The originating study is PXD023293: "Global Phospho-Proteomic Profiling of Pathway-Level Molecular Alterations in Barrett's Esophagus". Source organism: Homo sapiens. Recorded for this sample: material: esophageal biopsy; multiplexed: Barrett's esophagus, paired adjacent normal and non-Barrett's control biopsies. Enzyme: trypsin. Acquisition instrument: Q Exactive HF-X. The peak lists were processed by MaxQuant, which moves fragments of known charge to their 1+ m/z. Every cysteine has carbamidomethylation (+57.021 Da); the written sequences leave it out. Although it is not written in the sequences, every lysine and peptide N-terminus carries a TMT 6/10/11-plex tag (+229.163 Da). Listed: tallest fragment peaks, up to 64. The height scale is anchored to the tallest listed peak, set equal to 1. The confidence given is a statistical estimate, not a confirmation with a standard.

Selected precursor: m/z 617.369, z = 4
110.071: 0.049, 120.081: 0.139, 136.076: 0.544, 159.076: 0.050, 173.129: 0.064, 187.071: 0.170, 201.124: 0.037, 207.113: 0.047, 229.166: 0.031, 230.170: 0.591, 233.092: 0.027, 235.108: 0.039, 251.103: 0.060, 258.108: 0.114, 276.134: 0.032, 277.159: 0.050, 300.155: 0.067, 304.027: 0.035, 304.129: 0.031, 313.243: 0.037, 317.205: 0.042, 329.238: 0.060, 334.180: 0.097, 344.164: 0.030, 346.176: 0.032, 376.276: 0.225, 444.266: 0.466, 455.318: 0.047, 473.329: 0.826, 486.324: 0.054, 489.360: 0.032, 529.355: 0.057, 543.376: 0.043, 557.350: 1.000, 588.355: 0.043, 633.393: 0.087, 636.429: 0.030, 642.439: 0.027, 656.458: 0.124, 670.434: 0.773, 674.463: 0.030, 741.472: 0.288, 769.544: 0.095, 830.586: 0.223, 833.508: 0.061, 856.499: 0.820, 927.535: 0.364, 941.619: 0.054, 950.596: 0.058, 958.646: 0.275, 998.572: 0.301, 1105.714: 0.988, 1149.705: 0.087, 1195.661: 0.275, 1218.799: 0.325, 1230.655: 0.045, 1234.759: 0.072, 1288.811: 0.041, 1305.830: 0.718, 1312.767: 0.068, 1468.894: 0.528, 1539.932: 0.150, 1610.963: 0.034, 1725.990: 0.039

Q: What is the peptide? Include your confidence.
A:
1) VDIIADAAYSIFQKPK [confident, 99%]

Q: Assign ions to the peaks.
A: {"376.276": "y(1)", "473.329": "y(2)", "830.586": "y(3)", "958.646": "y(4)", "1105.714": "y(5)", "1218.799": "y(6)", "1305.830": "y(7)", "1468.894": "y(8)", "1539.932": "y(9)", "1610.963": "y(10)", "1725.990": "y(11)", "329.238": "b(1)", "444.266": "b(2)", "557.350": "b(3)", "670.434": "b(4)", "741.472": "b(5)", "856.499": "b(6)", "927.535": "b(7)", "998.572": "b(8)", "455.318": "y(2)-H2O", "941.619": "y(4)-NH3", "1288.811": "y(7)-NH3", "1230.655": "b(10)-H2O", "529.355": "a(3)", "642.439": "a(4)", "159.076": "internal AD-CO", "173.129": "internal SI-CO", "187.071": "internal AD", "201.124": "internal SI", "207.113": "internal AY-CO", "233.092": "internal YS-H2O", "235.108": "internal AY", "251.103": "internal YS", "258.108": "internal ADA", "276.134": "internal FQ", "300.155": "internal IAD", "486.324": "internal QK", "633.393": "internal FQK", "120.081": "imm(F)", "136.076": "imm(Y)", "230.170": "intact tag"}

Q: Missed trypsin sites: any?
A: None present.

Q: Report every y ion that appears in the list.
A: y1, y2, y3, y4, y5, y6, y7, y8, y9, y10 and y11.

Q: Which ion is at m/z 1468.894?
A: It is y(8) at m/z 1468.894: the last 8 residues (YSIFQKPK), charge 1+.

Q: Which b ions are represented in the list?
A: b1, b2, b3, b4, b5, b6, b7 and b8.